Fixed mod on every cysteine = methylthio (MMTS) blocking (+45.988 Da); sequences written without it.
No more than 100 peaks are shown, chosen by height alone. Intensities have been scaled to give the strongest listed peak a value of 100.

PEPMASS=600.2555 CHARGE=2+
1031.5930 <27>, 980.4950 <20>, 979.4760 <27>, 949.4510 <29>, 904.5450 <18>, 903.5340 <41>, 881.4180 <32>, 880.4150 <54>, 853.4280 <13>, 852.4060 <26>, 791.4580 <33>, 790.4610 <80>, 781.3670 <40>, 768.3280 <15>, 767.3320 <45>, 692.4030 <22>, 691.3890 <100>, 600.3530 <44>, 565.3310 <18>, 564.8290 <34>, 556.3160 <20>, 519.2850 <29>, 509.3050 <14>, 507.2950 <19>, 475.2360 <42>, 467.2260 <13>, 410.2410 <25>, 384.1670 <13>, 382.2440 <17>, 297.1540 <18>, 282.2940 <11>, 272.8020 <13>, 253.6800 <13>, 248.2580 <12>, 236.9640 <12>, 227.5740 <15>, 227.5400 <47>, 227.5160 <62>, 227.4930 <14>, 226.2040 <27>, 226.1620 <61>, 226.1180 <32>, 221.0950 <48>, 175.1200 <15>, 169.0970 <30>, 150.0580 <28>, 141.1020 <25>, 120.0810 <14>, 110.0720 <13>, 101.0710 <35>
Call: CTPACISLGSR
Match confidence: 0.90
Mods: only the fixed ones; Formula: C46H82N14O15S4; Mass error: -0.2 ppm; Intensity explained: 12%; Bonds covered: 5 of 10; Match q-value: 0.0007; Taxon: Homo sapiens; Neutral mass: 1198.496 Da; Order not shown by the fragments: C1-T2, C5-I6, S7-S10
Identified fragments: 175.1200 y(1); 519.2850 y(5); 781.3670 y(7); 852.4060 y(8); 949.4510 y(9); 475.2360 y(9)++

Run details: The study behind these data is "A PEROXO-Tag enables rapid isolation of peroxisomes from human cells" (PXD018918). The analysed material came from Homo sapiens. The protease here was trypsin. MS instrument: Q Exactive HF-X.